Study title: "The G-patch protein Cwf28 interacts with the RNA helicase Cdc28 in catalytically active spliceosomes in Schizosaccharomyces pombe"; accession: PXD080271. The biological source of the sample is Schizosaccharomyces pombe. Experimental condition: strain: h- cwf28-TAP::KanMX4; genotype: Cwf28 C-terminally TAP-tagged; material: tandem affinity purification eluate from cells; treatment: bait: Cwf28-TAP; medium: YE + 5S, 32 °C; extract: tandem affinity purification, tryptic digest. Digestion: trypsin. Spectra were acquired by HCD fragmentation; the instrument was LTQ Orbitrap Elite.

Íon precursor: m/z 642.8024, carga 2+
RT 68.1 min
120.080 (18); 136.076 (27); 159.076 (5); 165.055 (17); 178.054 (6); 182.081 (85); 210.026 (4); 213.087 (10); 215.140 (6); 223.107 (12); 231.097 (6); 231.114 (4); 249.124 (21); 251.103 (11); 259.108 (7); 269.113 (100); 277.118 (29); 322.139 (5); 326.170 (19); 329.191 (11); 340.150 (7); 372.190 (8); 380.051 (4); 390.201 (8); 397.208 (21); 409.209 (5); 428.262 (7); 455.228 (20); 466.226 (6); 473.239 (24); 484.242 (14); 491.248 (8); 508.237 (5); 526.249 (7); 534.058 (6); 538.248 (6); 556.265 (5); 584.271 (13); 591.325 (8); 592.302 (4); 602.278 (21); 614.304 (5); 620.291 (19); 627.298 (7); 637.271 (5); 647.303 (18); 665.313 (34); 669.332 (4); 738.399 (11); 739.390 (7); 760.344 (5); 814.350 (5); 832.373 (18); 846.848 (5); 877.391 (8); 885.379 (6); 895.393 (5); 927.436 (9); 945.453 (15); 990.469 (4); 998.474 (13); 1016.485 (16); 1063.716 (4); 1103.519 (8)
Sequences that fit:
#1 EFLTEPDLASY [99%]
Elemental formula: C59H85N11O21; Theoretical neutral mass: 1283.5921 Da; Precursor mass error: -1.5 ppm; Backbone bonds with an ion: 8 of 10; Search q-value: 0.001; Observed mass: 1283.590 Da; Order not fixed by the main ion series: E1-F2, P6-D7
Explained peaks: 120.08 is Imm-F; 136.08 is Imm-Y; 159.08 is int AS; 182.08 is y1; 213.09 is int PD; 215.14 is int LT; 231.10 is int TE; 249.12 is a2; 251.10 is y2-H2O; 259.11 is b2-H2O; 269.11 is y2; 277.12 is b2; 322.14 is y3-H2O; 326.17 is int PDL; 340.15 is y3; 372.19 is b3-H2O; 390.20 is b3; 397.21 is int PDLA; 473.24 is b4-H2O; 484.24 is int PDLAS; 491.25 is b4; 602.28 is b5-H2O; 620.29 is b5; 647.30 is y6-H2O; 665.31 is y6; 814.35 is b7-H2O; 832.37 is b7; 877.39 is y8-H2O; 895.39 is y8; 927.44 is b8-H2O; 945.45 is b8; 990.47 is y9-H2O; 998.47 is b9-H2O; 1016.49 is b9; 1103.52 is b10